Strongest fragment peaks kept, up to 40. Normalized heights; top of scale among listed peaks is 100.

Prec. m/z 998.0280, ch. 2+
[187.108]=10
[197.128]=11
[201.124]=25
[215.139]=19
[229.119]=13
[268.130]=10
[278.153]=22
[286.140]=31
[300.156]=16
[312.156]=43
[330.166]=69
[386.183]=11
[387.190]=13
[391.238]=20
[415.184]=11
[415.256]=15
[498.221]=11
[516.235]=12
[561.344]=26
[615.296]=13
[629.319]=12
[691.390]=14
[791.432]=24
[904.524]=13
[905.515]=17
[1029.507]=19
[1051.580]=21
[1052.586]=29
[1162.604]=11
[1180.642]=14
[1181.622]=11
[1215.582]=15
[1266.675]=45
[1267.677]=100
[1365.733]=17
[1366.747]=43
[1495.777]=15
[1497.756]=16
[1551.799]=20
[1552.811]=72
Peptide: ITDIGEVSQ(deam)FLTEGIIMK
Reliability: 75%
Lower-ranked matches: ITDIGEVSQFLTEGIIMK isolated at M+1, 20%
A deamidated peptide is hard to tell from a heavier isotope of the unmodified one.
From protein: Hepatocyte growth factor receptor (MET, P08581); Protein positions: 1115-1132; Organism: Homo sapiens
Identified fragments (best match): 278.153 [y2], 391.238 [y3], 561.344 [y5], 791.432 [y7], 904.524 [y8], 1051.580 [y9], 1180.642 [y10], 1267.677 [y11], 1366.747 [y12], 1495.777 [y13], 1552.811 [y14], 215.139 [b2], 330.166 [b3], 629.319 [b6], 1162.604 [y10-H2O], 197.128 [b2-H2O], 312.156 [b3-H2O], 187.108 [int VS], 201.124 [int DI-CO], 229.119 [int DI], 286.140 [int DIG], 300.156 [int IGE], 387.190 [int TDIG], 415.184 [int DIGE]

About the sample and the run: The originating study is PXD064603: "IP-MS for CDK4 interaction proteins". Species of origin: Homo sapiens. The sample: strain: HEK-293T; material: cells; genotype: Flag empty vector; treatment: anti-Flag immunoprecipitation; time: 48 h after transfection; extract: Flag M2-agarose pull-down, SDS-PAGE. The digest was prepared with trypsin. These are HCD spectra acquired on Orbitrap Fusion Lumos.